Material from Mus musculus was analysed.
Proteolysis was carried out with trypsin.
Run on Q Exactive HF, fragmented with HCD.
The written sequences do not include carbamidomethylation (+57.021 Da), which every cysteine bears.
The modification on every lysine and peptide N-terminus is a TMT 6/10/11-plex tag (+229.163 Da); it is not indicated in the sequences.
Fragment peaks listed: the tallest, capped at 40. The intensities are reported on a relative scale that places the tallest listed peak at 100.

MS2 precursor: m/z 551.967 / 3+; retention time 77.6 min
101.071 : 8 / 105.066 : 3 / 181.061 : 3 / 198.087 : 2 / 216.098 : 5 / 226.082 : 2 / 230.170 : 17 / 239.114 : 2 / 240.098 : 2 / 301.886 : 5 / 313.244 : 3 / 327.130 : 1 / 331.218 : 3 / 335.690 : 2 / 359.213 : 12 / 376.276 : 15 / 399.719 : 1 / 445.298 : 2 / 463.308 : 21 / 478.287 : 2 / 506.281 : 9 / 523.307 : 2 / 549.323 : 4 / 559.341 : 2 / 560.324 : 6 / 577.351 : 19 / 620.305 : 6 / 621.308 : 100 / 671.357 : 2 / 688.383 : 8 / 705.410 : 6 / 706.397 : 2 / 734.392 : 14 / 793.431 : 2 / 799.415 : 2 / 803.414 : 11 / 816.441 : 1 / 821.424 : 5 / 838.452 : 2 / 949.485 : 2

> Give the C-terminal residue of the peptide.
Lysine, i.e. K.

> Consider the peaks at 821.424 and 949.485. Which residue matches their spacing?
gap=128.061; residue=glutamine (Q); residue mass=128.059

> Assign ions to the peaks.
* 101.071 = Q immonium
* 198.087 = internal-SQ-H2O
* 216.098 = internal-SQ
* 230.170 = intact tag
* 331.218 = a1
* 359.213 = b1
* 376.276 = y1
* 445.298 = y2-H2O
* 463.308 = y2
* 478.287 = a2
* 506.281 = b2
* 559.341 = y3-H2O
* 560.324 = y3-NH3
* 577.351 = y3
* 621.308 = b3
* 688.383 = y4-NH3
* 705.410 = y4
* 706.397 = a4
* 734.392 = b4
* 793.431 = a5
* 803.414 = b5-H2O
* 816.441 = y5-NH3
* 821.424 = b5
* 949.485 = b6

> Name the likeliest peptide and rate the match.
1. EFDISQQNSK [confident]

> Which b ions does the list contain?
b1, b2, b3, b4, b5 and b6.

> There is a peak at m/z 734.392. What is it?
It is b4 at m/z 734.392: the first 4 residues (EFDI), charge 1+.